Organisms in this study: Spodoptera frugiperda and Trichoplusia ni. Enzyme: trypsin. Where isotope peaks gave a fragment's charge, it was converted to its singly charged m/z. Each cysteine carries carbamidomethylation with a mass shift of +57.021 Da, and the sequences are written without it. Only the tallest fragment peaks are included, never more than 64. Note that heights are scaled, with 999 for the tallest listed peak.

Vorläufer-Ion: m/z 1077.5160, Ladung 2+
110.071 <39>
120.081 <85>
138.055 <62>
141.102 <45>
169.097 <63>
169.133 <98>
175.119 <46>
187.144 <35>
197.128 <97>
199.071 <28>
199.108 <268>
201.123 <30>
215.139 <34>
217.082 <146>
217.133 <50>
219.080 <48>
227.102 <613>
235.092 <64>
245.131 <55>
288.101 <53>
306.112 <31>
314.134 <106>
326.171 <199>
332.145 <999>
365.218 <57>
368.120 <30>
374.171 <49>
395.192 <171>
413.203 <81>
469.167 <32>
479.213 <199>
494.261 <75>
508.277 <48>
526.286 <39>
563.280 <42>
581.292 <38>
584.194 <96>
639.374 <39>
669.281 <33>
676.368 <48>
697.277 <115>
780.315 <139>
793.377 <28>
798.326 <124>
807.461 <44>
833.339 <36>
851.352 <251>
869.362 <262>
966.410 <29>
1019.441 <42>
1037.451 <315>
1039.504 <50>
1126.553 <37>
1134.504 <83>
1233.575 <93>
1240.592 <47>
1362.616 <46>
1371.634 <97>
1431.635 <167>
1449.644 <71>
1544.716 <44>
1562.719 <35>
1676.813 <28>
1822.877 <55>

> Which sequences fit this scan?
SEHDDLTAPAPVESILFPES [firm, 99%]

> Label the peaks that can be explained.
110.071: imm H
120.081: imm F
141.102: internal AP-CO
169.097: internal AP
169.133: internal PV-CO
187.144: internal LT-CO
197.128: internal PV
199.071: b2-H2O
199.108: internal PE-CO
201.123: internal SI
215.139: internal LT
217.082: b2
227.102: internal PE
235.092: y2
314.134: y3-H2O
326.171: internal PVE
332.145: y3
365.218: internal PAPV
368.120: internal HDD
374.171: internal FPE
413.203: internal PVES
469.167: b4
479.213: y4
494.261: internal PAPVE
526.286: internal PVESI
581.292: internal PAPVES
584.194: b5
639.374: internal PVESIL
669.281: a6
697.277: b6
780.315: b7-H2O
798.326: b7
851.352: b8-H2O
869.362: b8
966.410: b9
1019.441: b10-H2O
1037.451: b10
1134.504: b11
1233.575: b12
1362.616: b13
1431.635: b14-H2O
1449.644: b14
1544.716: b15-H2O
1562.719: b15
1822.877: b17